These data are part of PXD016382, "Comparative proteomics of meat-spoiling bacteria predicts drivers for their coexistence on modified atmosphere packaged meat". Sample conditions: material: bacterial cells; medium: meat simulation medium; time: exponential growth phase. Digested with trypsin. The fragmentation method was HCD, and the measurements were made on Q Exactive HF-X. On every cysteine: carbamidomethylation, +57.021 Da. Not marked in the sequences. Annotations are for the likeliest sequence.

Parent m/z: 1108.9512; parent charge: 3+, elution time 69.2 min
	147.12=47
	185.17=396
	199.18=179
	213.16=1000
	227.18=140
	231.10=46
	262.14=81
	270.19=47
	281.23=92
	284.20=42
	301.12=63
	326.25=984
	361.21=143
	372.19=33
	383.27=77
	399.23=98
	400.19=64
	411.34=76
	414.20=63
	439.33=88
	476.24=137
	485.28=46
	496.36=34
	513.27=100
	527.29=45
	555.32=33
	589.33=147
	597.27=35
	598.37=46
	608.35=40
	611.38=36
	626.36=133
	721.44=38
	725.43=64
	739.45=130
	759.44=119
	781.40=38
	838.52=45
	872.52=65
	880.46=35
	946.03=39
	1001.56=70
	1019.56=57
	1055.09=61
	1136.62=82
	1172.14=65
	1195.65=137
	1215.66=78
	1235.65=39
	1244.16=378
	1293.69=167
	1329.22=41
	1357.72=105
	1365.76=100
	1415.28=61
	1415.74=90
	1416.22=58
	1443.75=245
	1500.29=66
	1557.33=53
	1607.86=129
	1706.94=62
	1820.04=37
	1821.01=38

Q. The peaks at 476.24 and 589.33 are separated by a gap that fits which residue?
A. Gap: 113.09 | Match: leucine or isoleucine (L/I) | Residue mass: 113.08

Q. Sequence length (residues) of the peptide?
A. Length: 33 residues.

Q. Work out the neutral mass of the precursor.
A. Using (m/z − 1.00728) × 3, the mass is 3323.832 Da.

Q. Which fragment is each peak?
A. 147.12 [y1] | 262.14 [y2] | 361.21 [y3] | 476.24 [y4] | 589.33 [y5] | 759.44 [y7] | 872.52 [y8] | 1001.56 [y9] | 1195.65 [y11] | 1365.76 [y13] | 1607.86 [y15] | 1706.94 [y16] | 946.03 [y18²⁺] | 1019.56 [y19²⁺] | 1055.09 [y20²⁺] | 1136.62 [y21²⁺] | 1172.14 [y22²⁺] | 1215.66 [y23²⁺] | 1244.16 [y24²⁺] | 1293.69 [y25²⁺] | 1329.22 [y26²⁺] | 1357.72 [y27²⁺] | 1443.75 [y29²⁺] | 1500.29 [y30²⁺] | 213.16 [b2] | 326.25 [b3] | 439.33 [b4] | 496.36 [b5] | 611.38 [b6] | 739.45 [b8] | 838.52 [b9] | 1235.65 [y24-NH3²⁺] | 721.44 [b8-H2O] | 185.17 [a2] | 411.34 [a4] | 199.18 [internal IL-CO] | 227.18 [internal IL] | 284.20 [internal LIG] | 301.12 [internal GDGA] | 399.23 [internal LIGD]

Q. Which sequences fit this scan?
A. VILIGDGAVGSAYAFALVNQGIGHELGILDVDK
Reliability: high, 99%
Other candidates: -